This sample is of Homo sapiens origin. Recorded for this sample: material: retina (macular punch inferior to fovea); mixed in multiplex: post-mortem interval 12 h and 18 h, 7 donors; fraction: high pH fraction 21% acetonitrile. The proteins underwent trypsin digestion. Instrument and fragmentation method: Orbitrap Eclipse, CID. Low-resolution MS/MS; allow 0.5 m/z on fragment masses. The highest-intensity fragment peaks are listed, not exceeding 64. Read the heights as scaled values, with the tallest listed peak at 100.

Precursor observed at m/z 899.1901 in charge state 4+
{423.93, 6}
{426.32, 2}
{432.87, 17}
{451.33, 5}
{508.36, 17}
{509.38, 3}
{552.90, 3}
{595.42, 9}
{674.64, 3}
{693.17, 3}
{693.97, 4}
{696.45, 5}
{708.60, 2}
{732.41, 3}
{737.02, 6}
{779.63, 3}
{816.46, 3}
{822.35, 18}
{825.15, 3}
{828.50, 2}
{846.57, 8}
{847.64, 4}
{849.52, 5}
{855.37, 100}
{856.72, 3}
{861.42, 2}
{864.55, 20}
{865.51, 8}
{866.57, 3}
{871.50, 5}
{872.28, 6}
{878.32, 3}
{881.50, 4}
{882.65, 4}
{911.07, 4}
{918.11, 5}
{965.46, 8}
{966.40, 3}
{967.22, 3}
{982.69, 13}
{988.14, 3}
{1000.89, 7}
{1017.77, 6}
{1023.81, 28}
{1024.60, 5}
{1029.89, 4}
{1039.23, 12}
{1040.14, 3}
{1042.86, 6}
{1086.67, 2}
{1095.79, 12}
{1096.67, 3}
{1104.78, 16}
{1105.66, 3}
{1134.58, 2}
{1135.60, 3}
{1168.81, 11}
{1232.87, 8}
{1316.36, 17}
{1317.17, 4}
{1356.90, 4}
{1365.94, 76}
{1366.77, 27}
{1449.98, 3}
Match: FHTSTYDLPGPEGAGPFEASQPADSAVPATSGK(+304.21)
Confidence: very likely
Modified residues: a TMTpro tag on K33 | Molecular formula: C153[13C]7H238N38[15N]2O54 | Error: +0.8 ppm | Source protein: Microtubule-associated protein 1A (MAP1A, P78559) | Residues: 768-800 | Species: Homo sapiens
Marked peaks:
432.87  y6^2+
451.33  y1
508.36  y2
509.38  y2 iso1
595.42  y3
696.45  y4
846.57  y6-H2O
847.64  y6-H2O iso1
864.55  y6
865.51  y6 iso1
965.46  b8
966.40  b8 iso1
988.14  b19^2+
1095.79  b21^2+
1316.36  b26^2+
1365.94  b27^2+